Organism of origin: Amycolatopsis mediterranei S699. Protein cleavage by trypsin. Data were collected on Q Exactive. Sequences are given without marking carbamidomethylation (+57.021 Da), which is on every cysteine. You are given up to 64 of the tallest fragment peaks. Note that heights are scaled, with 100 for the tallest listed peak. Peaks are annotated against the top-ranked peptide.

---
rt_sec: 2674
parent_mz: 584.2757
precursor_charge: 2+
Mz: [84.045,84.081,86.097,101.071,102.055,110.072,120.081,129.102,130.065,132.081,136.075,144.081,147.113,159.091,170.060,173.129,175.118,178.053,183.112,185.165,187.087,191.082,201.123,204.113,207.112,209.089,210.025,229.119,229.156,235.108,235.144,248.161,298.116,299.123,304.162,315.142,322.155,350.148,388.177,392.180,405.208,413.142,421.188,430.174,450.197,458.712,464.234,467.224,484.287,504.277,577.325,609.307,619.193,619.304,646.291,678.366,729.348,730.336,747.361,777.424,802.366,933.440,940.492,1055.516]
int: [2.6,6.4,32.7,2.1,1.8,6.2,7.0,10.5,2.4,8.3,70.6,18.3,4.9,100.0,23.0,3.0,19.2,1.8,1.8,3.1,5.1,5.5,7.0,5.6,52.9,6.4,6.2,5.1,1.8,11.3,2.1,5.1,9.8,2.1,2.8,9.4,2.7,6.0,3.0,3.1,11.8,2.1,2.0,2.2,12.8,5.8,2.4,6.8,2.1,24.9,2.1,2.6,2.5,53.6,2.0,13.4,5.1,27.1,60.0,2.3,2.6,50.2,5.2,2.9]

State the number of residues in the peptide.
Its length is 9 residues.

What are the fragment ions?
175.118 → y1
304.162 → y2
405.208 → y3
504.277 → y4
619.304 → y5
747.361 → y6
933.440 → y7
467.224 → y7++
235.108 → b2
421.188 → b3
388.177 → y3-NH3
729.348 → y6-H2O
730.336 → y6-NH3
458.712 → y7-NH3++
207.112 → a2
173.129 → internal-VT-CO
183.112 → internal-VT-H2O
201.123 → internal-VT
315.142 → internal-WQ
322.155 → internal-YW-CO
350.148 → internal-YW
430.174 → internal-WQD
84.045 → Imm-E-H2O
101.071 → Imm-Q
102.055 → Imm-E
136.075 → Imm-Y
159.091 → Imm-W

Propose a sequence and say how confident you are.
AYWQDVTER (confidence 0.99)
Probably mixed in: LDYVTITDTK, 2+, precursor 584.81. Ions: y1 147.113, b2 229.119, y2 248.161, b3 392.180, y4 464.234, y6 678.366, y8 940.492, y9 1055.516